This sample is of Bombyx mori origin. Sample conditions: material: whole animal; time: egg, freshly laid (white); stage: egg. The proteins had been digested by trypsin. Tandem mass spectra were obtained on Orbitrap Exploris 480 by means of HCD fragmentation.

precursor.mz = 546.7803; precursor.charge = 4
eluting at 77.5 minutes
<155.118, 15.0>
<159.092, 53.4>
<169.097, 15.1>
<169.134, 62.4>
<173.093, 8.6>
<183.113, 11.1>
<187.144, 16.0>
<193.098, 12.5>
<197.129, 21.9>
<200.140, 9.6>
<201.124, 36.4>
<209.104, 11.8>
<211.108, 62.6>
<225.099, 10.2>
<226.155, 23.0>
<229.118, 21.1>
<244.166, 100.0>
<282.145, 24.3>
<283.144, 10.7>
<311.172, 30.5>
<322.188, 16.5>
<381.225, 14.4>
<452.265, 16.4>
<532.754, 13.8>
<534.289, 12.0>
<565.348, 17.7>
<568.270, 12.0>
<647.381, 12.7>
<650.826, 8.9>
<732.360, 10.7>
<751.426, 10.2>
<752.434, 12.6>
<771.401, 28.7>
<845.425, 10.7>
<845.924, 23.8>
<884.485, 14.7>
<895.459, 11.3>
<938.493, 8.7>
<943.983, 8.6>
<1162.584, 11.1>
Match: [+42.0106]-VSAPVNLYHSHDAWLAHPK [uncertain]
Neutral mass: 2183.092 Da
Peak annotations: y2+ at 244.17; y3+ at 381.23; y4+ at 452.27; y5+ at 565.35; y6+ at 751.43; b2+ at 229.12; y2-H2O+ at 226.16; b2-H2O+ at 211.11; b3-H2O+ at 282.15; a2+ at 201.12; AP internal at 169.10; PV-CO internal at 169.13; PV internal at 197.13; AH internal at 209.10; HS internal at 225.10; PVN internal at 311.17; LAH internal at 322.19; W immonium at 159.09